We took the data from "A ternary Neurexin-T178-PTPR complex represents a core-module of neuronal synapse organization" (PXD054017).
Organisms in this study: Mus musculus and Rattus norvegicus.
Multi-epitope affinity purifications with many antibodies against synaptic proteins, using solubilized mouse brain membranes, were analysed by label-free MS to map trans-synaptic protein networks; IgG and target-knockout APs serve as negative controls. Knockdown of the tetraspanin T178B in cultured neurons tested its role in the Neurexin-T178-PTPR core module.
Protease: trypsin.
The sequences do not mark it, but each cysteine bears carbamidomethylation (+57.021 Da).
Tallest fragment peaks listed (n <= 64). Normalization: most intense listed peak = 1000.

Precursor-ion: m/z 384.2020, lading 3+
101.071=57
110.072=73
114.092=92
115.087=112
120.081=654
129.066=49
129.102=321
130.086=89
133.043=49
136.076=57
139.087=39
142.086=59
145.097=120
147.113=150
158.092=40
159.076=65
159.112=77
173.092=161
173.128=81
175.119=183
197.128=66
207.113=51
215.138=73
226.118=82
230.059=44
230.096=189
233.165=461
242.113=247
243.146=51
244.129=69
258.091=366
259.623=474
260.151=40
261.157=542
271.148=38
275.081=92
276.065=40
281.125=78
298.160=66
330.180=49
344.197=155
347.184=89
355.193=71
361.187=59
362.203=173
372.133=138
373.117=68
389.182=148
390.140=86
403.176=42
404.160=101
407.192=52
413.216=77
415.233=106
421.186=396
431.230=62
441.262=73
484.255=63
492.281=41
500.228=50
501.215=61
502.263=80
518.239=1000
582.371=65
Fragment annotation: 518.24 (y4), 120.08 (Imm-F), 261.16 (b2), 259.62 (y4^2), 233.17 (a2), 421.19 (y3), 258.09 (internal PC), 129.10 (y1-H2O), 230.10 (internal PC-CO), 362.20 (b3), 173.09 (internal TA), 344.20 (b3-H2O), 147.11 (y1), 372.13 (internal PCN), 145.10 (internal TA-CO), 415.23 (b4-H2O), 404.16 (y3-NH3), 275.08 (internal CN), 130.09 (y1-NH3), 502.26 (y9^2), 215.14 (internal IT), 244.13 (y2-NH3), 197.13 (internal IT-H2O), 159.08 (internal AS), 501.22 (y4-NH3), 243.15 (b2-H2O), 500.23 (y4-H2O), 133.04 (Imm-C(cam)), 403.18 (y3-H2O)
Candidates: {"FITASLPCNK": "99%"}
Mods: only the fixed ones | Monoisotopic mass: 1149.5852 Da | Explained intensity: 71% | Order taken from the database: A4-L6, C8-N9